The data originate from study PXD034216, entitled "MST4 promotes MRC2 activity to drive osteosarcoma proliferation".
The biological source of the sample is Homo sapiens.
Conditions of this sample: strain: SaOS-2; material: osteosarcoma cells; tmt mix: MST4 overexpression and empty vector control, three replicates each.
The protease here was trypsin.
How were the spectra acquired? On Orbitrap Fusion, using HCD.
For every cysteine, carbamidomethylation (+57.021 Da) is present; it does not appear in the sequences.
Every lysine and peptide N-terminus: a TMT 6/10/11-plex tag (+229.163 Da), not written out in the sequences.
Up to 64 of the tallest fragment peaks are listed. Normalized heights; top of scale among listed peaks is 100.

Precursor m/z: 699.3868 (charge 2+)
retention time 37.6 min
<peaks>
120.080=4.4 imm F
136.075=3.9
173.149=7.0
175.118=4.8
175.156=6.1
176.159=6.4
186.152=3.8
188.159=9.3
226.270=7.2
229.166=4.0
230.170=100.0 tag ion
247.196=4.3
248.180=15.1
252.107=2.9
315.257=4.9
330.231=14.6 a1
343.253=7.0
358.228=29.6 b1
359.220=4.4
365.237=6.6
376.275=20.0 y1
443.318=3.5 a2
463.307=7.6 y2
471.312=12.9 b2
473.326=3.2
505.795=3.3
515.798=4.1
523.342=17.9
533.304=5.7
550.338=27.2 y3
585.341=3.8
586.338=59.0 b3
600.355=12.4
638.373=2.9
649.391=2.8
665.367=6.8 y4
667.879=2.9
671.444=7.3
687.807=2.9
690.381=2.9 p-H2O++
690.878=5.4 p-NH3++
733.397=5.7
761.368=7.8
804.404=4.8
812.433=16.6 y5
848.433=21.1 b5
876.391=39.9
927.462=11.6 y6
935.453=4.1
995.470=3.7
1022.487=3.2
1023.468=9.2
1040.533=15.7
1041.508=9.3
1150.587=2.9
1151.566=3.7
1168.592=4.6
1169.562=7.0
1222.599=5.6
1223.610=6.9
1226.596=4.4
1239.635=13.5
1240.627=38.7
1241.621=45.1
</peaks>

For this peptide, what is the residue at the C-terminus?
That is lysine (K).

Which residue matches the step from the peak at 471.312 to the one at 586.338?
The difference is 115.026, which corresponds to aspartate (D), residue mass 115.027.

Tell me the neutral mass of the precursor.
Computed: 1396.759 Da. Method: (m/z − 1.00728) × 2.

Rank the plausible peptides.
QLDFN(+0.98)SSK
Estimated confidence: 99%
Other contenders: none in contention

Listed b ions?
b1, b2, b3 and b5.

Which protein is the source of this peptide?
Coatomer subunit alpha (COPA, P53621), residues 343 to 350.

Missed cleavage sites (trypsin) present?
None.